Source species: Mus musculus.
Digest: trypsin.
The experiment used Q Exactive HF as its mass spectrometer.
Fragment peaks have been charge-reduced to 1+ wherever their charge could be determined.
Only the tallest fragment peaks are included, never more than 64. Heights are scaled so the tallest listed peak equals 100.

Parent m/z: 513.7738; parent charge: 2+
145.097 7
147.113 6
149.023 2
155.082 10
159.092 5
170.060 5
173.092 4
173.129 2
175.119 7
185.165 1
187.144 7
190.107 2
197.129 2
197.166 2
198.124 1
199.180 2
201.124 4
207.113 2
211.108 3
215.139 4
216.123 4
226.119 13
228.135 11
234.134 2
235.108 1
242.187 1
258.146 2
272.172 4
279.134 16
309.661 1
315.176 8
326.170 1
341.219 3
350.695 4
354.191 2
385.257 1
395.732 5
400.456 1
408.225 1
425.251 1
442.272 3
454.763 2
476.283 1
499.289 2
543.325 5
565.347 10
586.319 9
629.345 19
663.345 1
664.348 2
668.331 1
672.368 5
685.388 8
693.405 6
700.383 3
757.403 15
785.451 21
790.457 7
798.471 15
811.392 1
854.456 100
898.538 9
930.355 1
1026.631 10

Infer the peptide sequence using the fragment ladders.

For the precursor at m/z 513.7738 in charge state 2+, the neutral mass is 1025.533 Da.

y ladder from the C-terminus, baseline water + proton = 19.018:
y1 175.119: +156.101 = R
y2 272.172: +97.053 = P
y3 385.257: +113.085 = L/I
y5 629.345: +244.088 = a gap, perhaps D + E, or M(+15.99) + P
y6 700.383: +71.038 = A
y7 757.403: +57.020 = G
y8 854.456: +97.053 = P
From the last y ion to the whole peptide (MH+): 172.08 = a gap, perhaps A + T

So far the sequence reads {172.08}PGA{244.088}LPR, with masses in place of the unread parts. Any L could be I.

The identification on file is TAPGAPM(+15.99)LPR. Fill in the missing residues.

TA accounts for the 172.08 gap (calc. 172.085).
PM(+15.99) accounts for the 244.088 gap (calc. 244.088).
Calculated mass 1025.533 Da; observed 1025.533 Da.

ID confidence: 98%
Ion assignments: y1 = 175.119 | y2 = 272.172 | y3 = 385.257 | y5 = 629.345 | y5(2+) = 315.176 | y6 = 700.383 | y6(2+) = 350.695 | y7 = 757.403 | y8 = 854.456 | b2 = 173.092 | y5-CH4SO = 565.347 | y7-CH4SO = 693.405 | y8-CH4SO = 790.457 | b2-H2O = 155.082 | a2 = 145.097 | internal-APG = 226.119